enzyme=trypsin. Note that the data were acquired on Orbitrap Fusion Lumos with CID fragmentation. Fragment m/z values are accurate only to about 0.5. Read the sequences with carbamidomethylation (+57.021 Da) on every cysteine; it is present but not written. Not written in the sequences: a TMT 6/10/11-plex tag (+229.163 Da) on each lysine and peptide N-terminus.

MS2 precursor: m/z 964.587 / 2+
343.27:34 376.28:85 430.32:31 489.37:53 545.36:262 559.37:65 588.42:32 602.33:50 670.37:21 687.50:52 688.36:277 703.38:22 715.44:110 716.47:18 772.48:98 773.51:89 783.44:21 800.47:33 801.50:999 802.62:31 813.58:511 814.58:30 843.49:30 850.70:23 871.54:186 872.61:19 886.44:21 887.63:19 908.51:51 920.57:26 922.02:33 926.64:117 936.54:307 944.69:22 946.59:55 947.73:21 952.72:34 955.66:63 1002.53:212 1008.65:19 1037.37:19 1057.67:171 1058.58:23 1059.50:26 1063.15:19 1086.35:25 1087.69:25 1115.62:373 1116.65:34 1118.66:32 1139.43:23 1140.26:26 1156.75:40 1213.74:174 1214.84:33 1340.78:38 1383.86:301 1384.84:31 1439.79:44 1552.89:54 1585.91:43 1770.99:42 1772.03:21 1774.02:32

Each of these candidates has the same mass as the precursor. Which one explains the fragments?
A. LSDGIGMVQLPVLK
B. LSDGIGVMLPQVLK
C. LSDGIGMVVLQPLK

B, peptide LSDGIGVMLPQVLK. Series b and y, matched ions: 18 for A, 22 for B and 17 for C.

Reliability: secure, 99%
Peak labels:
ion	m/z
b1+	343.27
y1+	376.28
b2+	430.32
y2+	489.37
b3+	545.36
y3+	588.42
b4+	602.33
a5+	687.50
b5+	715.44
y4+	716.47
b6+	772.48
y5+	813.58
y5+ 13C	814.58
a7+	843.49
b7+	871.54
b7+ 13C	872.61
y6+	926.64
precursor-H2O++	955.66
b8+	1002.53
y7+	1057.67
y7+ 13C	1058.58
a9+	1087.69
b9+	1115.62
b9+ 13C	1116.65
y8+	1156.75
y9+	1213.74
y9+ 13C	1214.84
b11+	1340.78
y11+	1383.86
y11+ 13C	1384.84
b12+	1439.79
b13+	1552.89
y13+	1585.91